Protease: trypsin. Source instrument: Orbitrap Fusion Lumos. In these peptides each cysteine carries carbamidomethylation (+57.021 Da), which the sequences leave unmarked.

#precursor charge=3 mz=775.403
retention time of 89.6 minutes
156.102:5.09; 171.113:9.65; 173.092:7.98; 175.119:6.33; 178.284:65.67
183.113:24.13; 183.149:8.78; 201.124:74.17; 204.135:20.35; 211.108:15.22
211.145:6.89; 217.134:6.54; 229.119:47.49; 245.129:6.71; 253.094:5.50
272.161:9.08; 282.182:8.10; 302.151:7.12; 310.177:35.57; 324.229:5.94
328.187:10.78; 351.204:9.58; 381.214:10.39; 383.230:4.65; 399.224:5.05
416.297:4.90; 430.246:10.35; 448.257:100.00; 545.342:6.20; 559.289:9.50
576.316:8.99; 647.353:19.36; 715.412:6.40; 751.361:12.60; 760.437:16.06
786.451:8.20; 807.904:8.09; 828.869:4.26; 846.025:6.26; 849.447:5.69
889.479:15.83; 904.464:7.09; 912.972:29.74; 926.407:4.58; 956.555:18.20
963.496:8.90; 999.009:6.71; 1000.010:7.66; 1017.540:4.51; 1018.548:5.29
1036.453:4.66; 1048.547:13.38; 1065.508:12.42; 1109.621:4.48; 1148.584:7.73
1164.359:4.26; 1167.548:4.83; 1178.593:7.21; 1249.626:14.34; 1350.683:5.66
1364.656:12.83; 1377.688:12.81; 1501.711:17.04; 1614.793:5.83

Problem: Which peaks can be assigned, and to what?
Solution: y2 +GK at 204.14, y3 +F at 351.20, y4 +P at 448.26, y5 +Q at 576.32, y6 +A at 647.35, y7 +L at 760.44, y8 +E at 889.48, y9 +Q at 1017.54, y10 +M at 1148.58, y11 +T at 1249.63, y12 +D at 1364.66, y13 +H at 1501.71, y13²⁺ at 751.36, y14 +L at 1614.79, y14²⁺ at 807.90, y16²⁺ +PL at 912.97, y17²⁺ +T at 963.50, y18²⁺ +A at 999.01, y19²⁺ +V at 1048.55, b2 +EV at 229.12, b3 +V at 328.19, b4 +A at 399.22, y4-H2O at 430.25, y5-NH3 at 559.29, y16-NH3²⁺ at 904.46, b2-H2O at 211.11, b3-H2O at 310.18, b4-H2O at 381.21, a2 at 201.12, int VA at 171.11, int AT at 173.09, int PL-CO at 183.15, int PL at 211.15, int PF-CO at 217.13, int PF at 245.13, int HD at 253.09, int VAT at 272.16, int PFG at 302.15, int PLL at 324.23, int ATPL at 383.23, y9 isotope at 1018.55

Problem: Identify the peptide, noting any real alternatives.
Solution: EVVATPLLHDTMQELAQPFGK (prob. 99%)